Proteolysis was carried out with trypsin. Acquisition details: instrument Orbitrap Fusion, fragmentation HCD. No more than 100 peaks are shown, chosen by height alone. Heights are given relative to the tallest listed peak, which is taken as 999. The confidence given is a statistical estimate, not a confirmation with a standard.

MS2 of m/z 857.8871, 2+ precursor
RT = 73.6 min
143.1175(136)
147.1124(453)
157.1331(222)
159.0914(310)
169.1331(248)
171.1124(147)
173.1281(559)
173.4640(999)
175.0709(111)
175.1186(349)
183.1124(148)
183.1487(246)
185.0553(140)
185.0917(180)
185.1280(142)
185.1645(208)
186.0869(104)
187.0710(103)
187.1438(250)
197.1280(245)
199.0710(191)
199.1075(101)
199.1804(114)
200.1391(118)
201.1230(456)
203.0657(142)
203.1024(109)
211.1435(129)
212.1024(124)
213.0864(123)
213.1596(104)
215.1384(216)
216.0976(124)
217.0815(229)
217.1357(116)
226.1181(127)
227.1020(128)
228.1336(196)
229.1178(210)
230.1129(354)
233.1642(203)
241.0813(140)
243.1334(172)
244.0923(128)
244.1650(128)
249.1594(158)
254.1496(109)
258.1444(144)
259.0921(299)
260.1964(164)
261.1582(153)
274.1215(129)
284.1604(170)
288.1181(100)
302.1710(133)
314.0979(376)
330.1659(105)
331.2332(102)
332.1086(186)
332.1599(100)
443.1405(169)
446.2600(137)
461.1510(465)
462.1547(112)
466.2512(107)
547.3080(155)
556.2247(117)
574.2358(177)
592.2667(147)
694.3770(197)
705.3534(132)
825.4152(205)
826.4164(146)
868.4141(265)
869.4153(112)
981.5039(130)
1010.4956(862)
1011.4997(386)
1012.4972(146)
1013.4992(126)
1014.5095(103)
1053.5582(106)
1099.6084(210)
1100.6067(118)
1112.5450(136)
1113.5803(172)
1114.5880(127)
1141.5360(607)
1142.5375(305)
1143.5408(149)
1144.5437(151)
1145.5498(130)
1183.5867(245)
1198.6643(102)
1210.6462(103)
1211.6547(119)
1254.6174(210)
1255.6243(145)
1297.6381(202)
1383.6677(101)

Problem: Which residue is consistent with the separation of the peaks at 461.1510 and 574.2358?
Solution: A difference of 113.0848 is observed; it matches leucine or isoleucine (L/I), residue mass 113.0841.

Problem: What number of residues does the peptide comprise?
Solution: A total of 15 residues.

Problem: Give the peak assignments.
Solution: 1010.4956 [y9], 1141.5360 [y10], 461.1510 [b4], 147.1124 [y1], 1011.4997 [y9 13C], 314.0979 [b3-H2O], 1142.5375 [y10 13C], 1254.6174 [y11], 825.4152 [y7], 694.3770 [y6], 332.1086 [b3], 574.2358 [b5], 443.1405 [b4-H2O], 260.1964 [y2], 547.3080 [y5], 1144.5437 [y10 13C3], 1143.5408 [y10 13C2], 1012.4972 [y9 13C2], 826.4164 [y7 13C], 1255.6243 [y11 13C], 203.0657 [b2], 185.0553 [b2-H2O], 446.2600 [y4], 1013.4992 [y9 13C3], 556.2247 [b5-H2O], 462.1547 [b4 13C], 175.0709 [a2], 331.2332 [y3], 1383.6677 [y12], 288.1181 [internal TDA]

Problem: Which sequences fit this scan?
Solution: {"DSEELMGQMFTDAIK": "99%"}